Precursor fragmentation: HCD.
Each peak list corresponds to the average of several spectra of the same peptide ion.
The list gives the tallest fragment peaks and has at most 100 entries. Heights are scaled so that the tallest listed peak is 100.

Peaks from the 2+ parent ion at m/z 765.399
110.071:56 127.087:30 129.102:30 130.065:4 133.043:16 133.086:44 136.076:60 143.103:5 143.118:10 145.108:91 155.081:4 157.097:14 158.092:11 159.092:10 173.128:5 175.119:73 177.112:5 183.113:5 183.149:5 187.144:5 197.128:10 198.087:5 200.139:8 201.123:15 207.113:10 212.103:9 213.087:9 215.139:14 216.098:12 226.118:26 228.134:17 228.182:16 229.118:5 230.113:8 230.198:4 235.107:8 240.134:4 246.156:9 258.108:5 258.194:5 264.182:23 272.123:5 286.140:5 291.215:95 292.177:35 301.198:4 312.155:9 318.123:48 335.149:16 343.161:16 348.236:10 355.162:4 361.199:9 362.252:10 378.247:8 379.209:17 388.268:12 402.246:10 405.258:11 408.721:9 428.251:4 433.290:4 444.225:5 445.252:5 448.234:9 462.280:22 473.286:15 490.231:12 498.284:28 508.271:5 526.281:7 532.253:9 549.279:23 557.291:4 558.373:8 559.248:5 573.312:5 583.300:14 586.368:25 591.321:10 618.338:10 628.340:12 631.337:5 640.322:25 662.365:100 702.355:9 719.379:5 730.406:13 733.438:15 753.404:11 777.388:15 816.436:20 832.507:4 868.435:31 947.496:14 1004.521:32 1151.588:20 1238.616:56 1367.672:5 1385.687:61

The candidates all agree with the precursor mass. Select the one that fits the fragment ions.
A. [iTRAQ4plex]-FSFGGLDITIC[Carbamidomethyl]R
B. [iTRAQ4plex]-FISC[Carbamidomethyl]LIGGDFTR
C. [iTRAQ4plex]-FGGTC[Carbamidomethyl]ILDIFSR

Answer: A
The number of matched b and y ions is 17 for A, 4 for B and 4 for C.

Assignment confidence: 99%
Annotation: 175.119 y1+ | 335.149 y2+ | 448.234 y3+ | 549.279 y4+ | 662.365 y5+ | 777.388 y6+ | 947.496 y8+ | 1004.521 y9+ | 1151.588 y10+ | 1238.616 y11+ | 292.177 b1+ | 379.209 b2+ | 526.281 b3+ | 583.300 b4+ | 640.322 b5+ | 753.404 b6+ | 868.435 b7+ | 158.092 y1-NH3+ | 318.123 y2-NH3+ | 532.253 y4-NH3+ | 361.199 b2-H2O+ | 508.271 b3-H2O+ | 264.182 a1+ | 498.284 a3+ | 228.134 GGL internal | 286.140 GLD internal | 343.161 GGLD internal | 133.043 imm(C(cam)) | 145.108 tag ion